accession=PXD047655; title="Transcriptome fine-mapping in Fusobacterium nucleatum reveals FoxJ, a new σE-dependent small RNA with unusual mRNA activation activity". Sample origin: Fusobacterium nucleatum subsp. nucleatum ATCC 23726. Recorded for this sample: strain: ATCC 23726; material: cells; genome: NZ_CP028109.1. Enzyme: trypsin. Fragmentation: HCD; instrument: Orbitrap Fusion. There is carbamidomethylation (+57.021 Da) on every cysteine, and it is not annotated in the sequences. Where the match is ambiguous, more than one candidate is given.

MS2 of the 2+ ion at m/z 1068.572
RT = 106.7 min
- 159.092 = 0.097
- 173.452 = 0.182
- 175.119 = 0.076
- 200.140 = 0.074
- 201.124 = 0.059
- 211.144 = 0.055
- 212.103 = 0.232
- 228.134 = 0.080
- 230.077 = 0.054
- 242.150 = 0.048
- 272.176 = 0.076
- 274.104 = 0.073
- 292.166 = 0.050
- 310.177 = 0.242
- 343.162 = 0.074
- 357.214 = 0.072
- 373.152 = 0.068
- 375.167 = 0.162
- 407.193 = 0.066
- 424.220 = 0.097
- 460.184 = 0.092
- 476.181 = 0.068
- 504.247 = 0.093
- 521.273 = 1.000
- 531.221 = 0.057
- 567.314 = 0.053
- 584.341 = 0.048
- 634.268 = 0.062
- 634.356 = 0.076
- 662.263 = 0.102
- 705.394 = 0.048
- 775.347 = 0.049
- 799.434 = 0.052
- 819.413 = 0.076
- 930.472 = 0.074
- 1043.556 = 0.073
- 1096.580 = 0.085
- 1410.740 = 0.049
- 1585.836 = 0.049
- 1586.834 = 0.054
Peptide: KIDNLSQMLTSSIAIPNYK (prob. 0.99)
Modified residues: none
Calculated monoisotopic mass: 2135.1296 Da
Matched intensity: 67%
Cleavages seen: 10 of 18
Organism: Fusobacterium nucleatum
Observed mass: 2135.129 Da
Peak annotations: int NL-CO 200.14, int LS 201.12, int IP 211.14, int PN 212.10, int NL 228.13, int DN 230.08, y2-H2O 292.17, y2 310.18, int IDN 343.16, b3 357.21, int PNY 375.17, y3-NH3 407.19, y3 424.22, y4-NH3 504.25, y4 521.27, b5-NH3 567.31, b5 584.34, y5 634.36, y6 705.39, b7 799.43, b8 930.47, b9 1043.56